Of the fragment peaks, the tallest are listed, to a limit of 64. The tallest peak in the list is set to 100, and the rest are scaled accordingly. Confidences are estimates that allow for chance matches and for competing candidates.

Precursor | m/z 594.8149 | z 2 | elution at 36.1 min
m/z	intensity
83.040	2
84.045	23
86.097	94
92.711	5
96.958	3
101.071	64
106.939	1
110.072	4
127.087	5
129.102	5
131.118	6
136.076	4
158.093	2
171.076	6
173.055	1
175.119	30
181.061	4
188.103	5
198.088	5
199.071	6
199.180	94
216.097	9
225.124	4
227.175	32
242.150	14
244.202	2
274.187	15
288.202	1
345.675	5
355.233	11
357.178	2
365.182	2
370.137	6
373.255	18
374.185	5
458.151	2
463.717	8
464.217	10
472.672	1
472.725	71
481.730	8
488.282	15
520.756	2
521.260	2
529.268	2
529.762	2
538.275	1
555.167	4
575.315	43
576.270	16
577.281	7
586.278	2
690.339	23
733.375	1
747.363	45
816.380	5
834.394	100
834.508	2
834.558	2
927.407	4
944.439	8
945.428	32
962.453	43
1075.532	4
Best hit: LLQSGN[Deamidated]SDVVR
Chance of being right: 99%
Modified residues: deamidation on N6
Error: +0.5 ppm
Matched intensity: 87%
Backbone bonds with an ion: 10 of 10
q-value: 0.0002
Protein match: Plakophilin-1 (PKP1, Q13835)
Taxon: Homo sapiens
Measured neutral mass: 1187.615 Da
Stretches of unproven order: none
Peak labels: 834.394 = y8; 199.180 = a2; 86.097 = imm. L/I; 472.725 = y9-H2O^2+; 101.071 = imm. Q; 747.363 = y7; 962.453 = y9; 575.315 = y5; 227.175 = b2; 945.428 = y9-NH3; 175.119 = y1; 690.339 = y6; 84.045 = imm. Q-NH3; 373.255 = y3; 274.187 = y2; 488.282 = y4; 242.150 = LQ internal; 355.233 = b3; 216.097 = QS internal; 944.439 = y9-H2O; 481.730 = y9^2+; 816.380 = b8; 198.088 = QS-H2O internal; 374.185 = y7^2+; 345.675 = y6^2+; 188.103 = QS-CO internal; 1075.532 = y10; 529.762 = y10-NH3^2+; 158.093 = y1-NH3; 365.182 = y7-H2O^2+; 529.268 = y10-H2O^2+; 173.055 = GN[Deamidated] internal; 538.275 = y10^2+

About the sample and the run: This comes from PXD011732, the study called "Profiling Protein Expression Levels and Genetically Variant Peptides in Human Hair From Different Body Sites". organism=Homo sapiens. Protein digestion was performed with trypsin. Instrument: Q Exactive; fragmentation: HCD.